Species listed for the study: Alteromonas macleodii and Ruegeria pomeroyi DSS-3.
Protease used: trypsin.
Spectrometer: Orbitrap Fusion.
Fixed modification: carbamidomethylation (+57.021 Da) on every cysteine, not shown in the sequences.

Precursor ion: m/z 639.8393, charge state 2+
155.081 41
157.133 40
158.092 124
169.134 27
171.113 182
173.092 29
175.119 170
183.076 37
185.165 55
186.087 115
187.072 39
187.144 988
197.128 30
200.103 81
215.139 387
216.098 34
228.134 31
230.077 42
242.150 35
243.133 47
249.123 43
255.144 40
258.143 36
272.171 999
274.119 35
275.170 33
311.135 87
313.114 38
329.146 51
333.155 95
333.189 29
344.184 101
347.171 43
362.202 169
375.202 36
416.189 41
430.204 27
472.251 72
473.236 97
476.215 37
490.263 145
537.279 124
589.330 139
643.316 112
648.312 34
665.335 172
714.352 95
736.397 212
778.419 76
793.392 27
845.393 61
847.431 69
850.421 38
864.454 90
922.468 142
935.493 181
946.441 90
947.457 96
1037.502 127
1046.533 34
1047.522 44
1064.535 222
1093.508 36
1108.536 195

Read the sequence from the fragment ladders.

The precursor has m/z 639.8393 and charge 2+, which gives a neutral mass of 1277.664 Da.

The y ladder begins at 19.018 (water plus a proton) and is read from the C-terminus:
y2 275.170: +256.152 = a gap (could be K + Q, in either order)
y3 362.202: +87.032 = S
y4 490.263: +128.061 = Q
y5 589.330: +99.067 = V
y6 736.397: +147.067 = F
y7 864.454: +128.057 = Q
y8 935.493: +71.039 = A
y9 1064.535: +129.042 = E
Between the last y ion and the whole peptide (MH+): 214.14 = a gap (could be L/I + T, in either order)

In the b series, reading runs from the N-terminus and begins at a proton (1.007):
b2 215.139: +214.132 = a gap (could be L/I + T, in either order)
b3 344.184: +129.045 = E

From these steps alone: (214.132 Da)EAQFVQS(256.152 Da).

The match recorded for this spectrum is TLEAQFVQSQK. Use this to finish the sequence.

TL weighs 214.132, for the gap of 214.132.
QK weighs 256.154, for the gap of 256.152.
Total: 1277.662 Da calculated, 1277.664 Da from the precursor.

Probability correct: 99%
Annotation:
y2	275.170
y3	362.202
y4	490.263
y5	589.330
y6	736.397
y7	864.454
y8	935.493
y9	1064.535
b2	215.139
b3	344.184
y2-NH3	258.143
y4-H2O	472.251
y4-NH3	473.236
y7-NH3	847.431
y9-H2O	1046.533
b2-H2O	197.128
a2	187.144
int AQ	200.103
int QS	216.098
int VQ	228.134
int LE	243.133
int EAQ-H2O	311.135
int EAQ	329.146
int AQF	347.171
int QFV	375.202
int EAQF	476.215
Another precursor seems to contribute: NAFTMAGAAGDPR (2+), giving y1 175.119, b2 186.087, y2 272.171, b3 333.155, y7 643.316, y8 714.352, y9 845.393, y10 946.441, y11 1093.508